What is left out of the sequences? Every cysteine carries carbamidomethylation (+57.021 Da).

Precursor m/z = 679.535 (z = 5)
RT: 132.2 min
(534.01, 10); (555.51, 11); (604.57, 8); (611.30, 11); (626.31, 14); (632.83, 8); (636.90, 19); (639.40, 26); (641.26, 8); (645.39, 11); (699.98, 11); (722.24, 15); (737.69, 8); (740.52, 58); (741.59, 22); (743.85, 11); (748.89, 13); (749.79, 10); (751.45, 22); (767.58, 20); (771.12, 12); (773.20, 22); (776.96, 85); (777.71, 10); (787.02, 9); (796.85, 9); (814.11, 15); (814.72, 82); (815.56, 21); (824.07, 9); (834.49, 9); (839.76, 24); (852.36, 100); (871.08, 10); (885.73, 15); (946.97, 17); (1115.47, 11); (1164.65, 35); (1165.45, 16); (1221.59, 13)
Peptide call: FHEFHSPALEDADFDNKPMVLLVGQYSTGK via the M+1 peak (70%); or FHEFHSPALEDADFDN(+0.98)KPMVLLVGQYSTGK (10%)
Either deamidation, or the instrument picked a heavier isotope.
Measured neutral mass: 3392.639 Da (M+1 peak)
Fragment assignments (top candidate): y5 at 555.51, y7 at 740.52, y8 at 839.76, b13^2+ at 748.89, b19^2+ at 1115.47, b22^3+ at 852.36, b15-H2O^2+ at 871.08, y7 13C at 741.59

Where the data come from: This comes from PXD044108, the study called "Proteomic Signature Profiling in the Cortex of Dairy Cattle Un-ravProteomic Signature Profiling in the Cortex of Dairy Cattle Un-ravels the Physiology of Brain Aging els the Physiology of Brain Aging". Taxonomy: Bos taurus. Conditions of this sample: material: brain cortex; health: healthy; treatment: aged (16-24 years). Protease used: trypsin. Measured on LTQ Orbitrap (CID). The fragment scans are low resolution (about ±0.5 m/z).